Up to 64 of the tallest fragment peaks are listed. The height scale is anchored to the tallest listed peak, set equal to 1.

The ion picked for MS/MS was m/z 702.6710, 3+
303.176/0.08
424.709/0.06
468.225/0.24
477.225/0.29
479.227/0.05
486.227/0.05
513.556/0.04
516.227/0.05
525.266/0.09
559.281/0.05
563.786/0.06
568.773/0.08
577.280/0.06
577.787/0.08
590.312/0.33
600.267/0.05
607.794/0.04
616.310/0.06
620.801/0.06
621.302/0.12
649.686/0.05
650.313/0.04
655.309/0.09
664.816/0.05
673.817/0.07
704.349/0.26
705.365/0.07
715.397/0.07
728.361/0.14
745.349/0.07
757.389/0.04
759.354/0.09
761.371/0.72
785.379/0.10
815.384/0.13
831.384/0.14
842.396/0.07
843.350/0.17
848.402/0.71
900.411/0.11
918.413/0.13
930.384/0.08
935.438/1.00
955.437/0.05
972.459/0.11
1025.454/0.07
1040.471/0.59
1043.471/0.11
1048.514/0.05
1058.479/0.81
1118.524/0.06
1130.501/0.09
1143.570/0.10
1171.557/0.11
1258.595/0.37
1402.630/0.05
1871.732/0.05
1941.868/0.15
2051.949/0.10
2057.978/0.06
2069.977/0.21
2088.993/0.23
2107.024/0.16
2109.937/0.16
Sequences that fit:
- KPPEFEGGESLSSGNLC(pam)QR, probability 99%
Modifications: propionamide on C17 | Molecular formula: C88H140N26O32S | Monoisotopic mass: 2104.9848 Da | Precursor error: +3.0 ppm | Matched intensity: 70% | Cleavages seen: 12 of 18 | Residues the ladder does not order: K1-E6, Q18-R19
Assigned peaks:
y2 303.176
y3 477.225
y4 590.312
y5 704.349
y6 761.371
y7 848.402
y7²⁺ 424.709
y8 935.438
y8²⁺ 468.225
y9 1048.514
b6 728.361
b7 785.379
b8 842.396
b9²⁺ 486.227
b10 1058.479
b11 1171.557
b12 1258.595
b14 1402.630
b16²⁺ 815.384
y7-NH3 831.384
y8-NH3 918.413
y10-NH3 1118.524
y10-H2O²⁺ 559.281
y14-H2O²⁺ 745.349
b10-H2O 1040.471
b11-H2O²⁺ 577.280
b12-H2O²⁺ 620.801
b13-NH3²⁺ 664.816
a7 757.389
a11 1143.570
PPEFE internal 600.267
b11-H2O²⁺ iso1 577.787

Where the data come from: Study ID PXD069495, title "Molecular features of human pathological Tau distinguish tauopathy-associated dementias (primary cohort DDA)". Organism(s): Homo sapiens. Conditions of this sample: material: cerebral cortex; clinical group: chronic traumatic encephalopathy; extract: sarkosyl-insoluble fraction. The peptides result from digestion with trypsin. Spectra from timsTOF Pro.